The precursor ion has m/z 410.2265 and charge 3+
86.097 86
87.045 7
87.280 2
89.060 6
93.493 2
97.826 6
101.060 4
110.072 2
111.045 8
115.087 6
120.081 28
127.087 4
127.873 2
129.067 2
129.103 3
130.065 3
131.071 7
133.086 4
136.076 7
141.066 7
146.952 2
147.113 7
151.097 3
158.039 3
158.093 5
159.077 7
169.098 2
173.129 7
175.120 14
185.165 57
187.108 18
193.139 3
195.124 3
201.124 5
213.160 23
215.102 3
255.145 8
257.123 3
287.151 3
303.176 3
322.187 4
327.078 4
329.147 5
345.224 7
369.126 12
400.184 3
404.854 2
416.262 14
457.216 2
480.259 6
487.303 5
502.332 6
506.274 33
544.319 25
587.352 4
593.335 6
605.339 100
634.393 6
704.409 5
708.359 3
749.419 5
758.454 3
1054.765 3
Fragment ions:
- y1 +R, 175.120
- y3 +AV, 345.224
- y4 +A, 416.262
- y5 +A, 487.303
- y6 +G, 544.319
- y8 +TL, 758.454
- b2 +DV, 215.102
- b3 +N, 329.147
- b4 +A, 400.184
- y1-17, 158.093
- a2, 187.108
- int(NAA), 257.123
- immonium L/I, 86.097
Top candidate: DVNAATLGAAAVR
Confidence in the match: firm, 99%
Formula: C51H89N17O18; Error: +0.4 ppm; Bond coverage: 9 of 12; Observed mass: 1227.658 Da

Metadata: Species of origin: Pseudomonas aeruginosa BWHPSA046. Target proteins of the cyclophostin/cyclipostin analog inhibitor probe CyC32yne were captured from a total lysate of Pseudomonas aeruginosa PAO1 by click-chemistry activity-based protein profiling. Probe-treated lysate was compared with a DMSO control lysate by label-free proteomics. The sample: strain: PAO1; material: total cell lysate; extract: streptavidin enrichment of desthiobiotin-clicked proteins. The enzyme used for digestion was trypsin. Measurements were performed with Q Exactive Plus as the instrument. Note that fragments of known charge are reported as if singly charged.